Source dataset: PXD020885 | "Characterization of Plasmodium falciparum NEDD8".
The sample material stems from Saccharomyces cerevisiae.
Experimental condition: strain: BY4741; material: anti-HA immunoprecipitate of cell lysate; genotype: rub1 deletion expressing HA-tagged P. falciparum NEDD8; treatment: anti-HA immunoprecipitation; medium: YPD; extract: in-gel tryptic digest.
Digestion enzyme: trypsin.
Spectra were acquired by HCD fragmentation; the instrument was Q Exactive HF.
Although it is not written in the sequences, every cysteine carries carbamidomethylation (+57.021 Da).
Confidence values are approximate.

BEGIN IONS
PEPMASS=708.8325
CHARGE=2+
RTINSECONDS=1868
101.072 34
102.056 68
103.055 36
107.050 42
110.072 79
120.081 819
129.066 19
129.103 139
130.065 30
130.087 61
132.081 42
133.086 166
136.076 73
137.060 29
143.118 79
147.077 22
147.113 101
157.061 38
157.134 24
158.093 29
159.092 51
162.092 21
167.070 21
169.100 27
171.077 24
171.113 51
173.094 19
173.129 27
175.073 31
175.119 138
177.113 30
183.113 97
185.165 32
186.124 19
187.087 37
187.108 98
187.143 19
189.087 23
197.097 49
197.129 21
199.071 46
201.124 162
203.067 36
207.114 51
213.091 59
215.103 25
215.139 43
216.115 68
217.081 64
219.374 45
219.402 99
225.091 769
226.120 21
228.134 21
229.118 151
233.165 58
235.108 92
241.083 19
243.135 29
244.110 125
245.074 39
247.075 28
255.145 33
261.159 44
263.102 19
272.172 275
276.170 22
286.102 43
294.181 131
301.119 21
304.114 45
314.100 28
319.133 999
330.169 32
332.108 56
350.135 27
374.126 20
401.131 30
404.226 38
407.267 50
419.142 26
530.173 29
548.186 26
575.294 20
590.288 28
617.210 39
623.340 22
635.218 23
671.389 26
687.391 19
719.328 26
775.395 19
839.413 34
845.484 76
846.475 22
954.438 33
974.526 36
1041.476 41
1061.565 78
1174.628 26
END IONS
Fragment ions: y1 147.113; y2 294.181; y3 407.267; y5 623.340; y7 839.413; y8 954.438; y9 1041.476; b2 229.118; y1-H2O 129.103; y1-NH3 130.087; y2-H2O 276.170; a2 201.124; internal ESS-H2O 286.102; internal ESS 304.114; internal SDE-H2O 314.100; internal SDE 332.108; internal DFS 350.135; internal SDES 419.142; imm. E 102.056; imm. F 120.081
Peptide matches:
- LDFSDESSEIFK	99%
Formula: C63H93N13O24
Bond coverage: 8 of 11
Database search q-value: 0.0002
Protein: U3 small nucleolar RNA-associated protein 20 (UTP20, P35194)
Organism: Saccharomyces cerevisiae
Neutral mass: 1415.650 Da
Residues whose order the peaks leave open: L1-D2, E6-S7, S8-E9